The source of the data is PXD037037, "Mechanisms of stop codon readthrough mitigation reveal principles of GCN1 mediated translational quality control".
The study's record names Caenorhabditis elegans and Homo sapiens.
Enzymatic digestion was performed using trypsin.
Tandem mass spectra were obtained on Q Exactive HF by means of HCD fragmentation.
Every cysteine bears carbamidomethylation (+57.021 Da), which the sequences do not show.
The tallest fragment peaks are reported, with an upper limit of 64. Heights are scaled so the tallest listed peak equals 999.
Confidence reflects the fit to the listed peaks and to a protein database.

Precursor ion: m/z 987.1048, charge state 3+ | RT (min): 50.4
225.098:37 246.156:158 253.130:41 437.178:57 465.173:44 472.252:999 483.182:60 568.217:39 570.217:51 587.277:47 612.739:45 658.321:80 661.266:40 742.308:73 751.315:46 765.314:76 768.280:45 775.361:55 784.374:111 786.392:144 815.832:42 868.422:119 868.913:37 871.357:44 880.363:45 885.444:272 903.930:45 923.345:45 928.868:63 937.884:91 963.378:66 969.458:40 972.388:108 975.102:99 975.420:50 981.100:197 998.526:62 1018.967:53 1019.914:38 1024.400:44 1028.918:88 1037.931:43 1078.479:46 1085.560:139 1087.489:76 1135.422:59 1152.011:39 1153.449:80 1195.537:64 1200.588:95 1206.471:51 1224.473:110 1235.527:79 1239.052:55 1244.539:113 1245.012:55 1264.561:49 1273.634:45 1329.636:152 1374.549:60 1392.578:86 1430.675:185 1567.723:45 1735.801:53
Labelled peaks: 225.098 (internal SH); 246.156 (y2); 465.173 (b4-H2O); 472.252 (y4); 483.182 (b4); 568.217 (b10-H2O 2+); 570.217 (b5); 587.277 (y5); 612.739 (b11 2+); 658.321 (y6); 661.266 (b12 2+); 765.314 (b14 2+); 768.280 (b7-H2O); 775.361 (y14-H2O 2+); 784.374 (y14 2+); 815.832 (b15 2+); 868.422 (y16 2+); 871.357 (b16-H2O 2+); 880.363 (b16 2+); 885.444 (y8); 903.930 (y17 2+); 923.345 (b8); 928.868 (b17-H2O 2+); 937.884 (b17 2+); 972.388 (b18-H2O 2+); 981.100 (parent-H2O 3+); 998.526 (y9); 1018.967 (y19 2+); 1024.400 (b9); 1028.918 (b19-H2O 2+); 1037.931 (b19 2+); 1078.479 (b20-H2O 2+); 1085.560 (y10); 1087.489 (b20 2+); 1135.422 (b10-H2O); 1152.011 (y21 2+); 1153.449 (b10); 1195.537 (y22 2+); 1200.588 (y11); 1206.471 (b11-H2O); 1224.473 (b11); 1235.527 (b23-H2O 2+); 1239.052 (y23 2+); 1244.539 (b23 2+); 1329.636 (y12); 1374.549 (b13-H2O); 1392.578 (b13); 1430.675 (y13); 1567.723 (y14); 1735.801 (y16)
Peptide call: EESHSSEHTEAPAHTEDSIVQADPEAR (99%)
Modifications: none
Elemental formula: C120H183N37O51
Monoisotopic mass: 2958.2864 Da
Bond coverage: 20 of 26
Organism: Caenorhabditis elegans